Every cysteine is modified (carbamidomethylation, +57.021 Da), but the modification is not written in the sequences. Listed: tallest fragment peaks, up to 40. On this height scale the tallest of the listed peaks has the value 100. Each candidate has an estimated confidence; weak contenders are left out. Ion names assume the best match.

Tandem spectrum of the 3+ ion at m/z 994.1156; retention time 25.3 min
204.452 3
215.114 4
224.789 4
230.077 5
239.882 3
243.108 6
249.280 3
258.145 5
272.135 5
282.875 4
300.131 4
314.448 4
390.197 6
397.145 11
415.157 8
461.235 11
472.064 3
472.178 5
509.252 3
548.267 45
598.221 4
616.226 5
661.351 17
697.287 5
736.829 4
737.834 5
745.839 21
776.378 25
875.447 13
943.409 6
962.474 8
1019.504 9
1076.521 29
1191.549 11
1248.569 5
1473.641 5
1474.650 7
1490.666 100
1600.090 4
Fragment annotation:
258.145 → b2+
300.131 → int(GNQ)
736.829 → b12-H2O++
745.839 → b12++
1473.641 → b12-NH3+
1474.650 → b12-NH3+ isotope
1490.666 → b12+
Proposed peptide: KENEKVGFFNCHGM(+15.99)GGNQVFSYTADK
Certainty: 0.45
Alternatives: DNYEMNGYCGDYNIDRIIISYHVR, 0.05; another sequence or form, 0.50
Precursor neutral mass: 2979.325 Da

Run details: Sample species: Sparus aurata. Digested with trypsin. Instrument for these spectra: Q Exactive.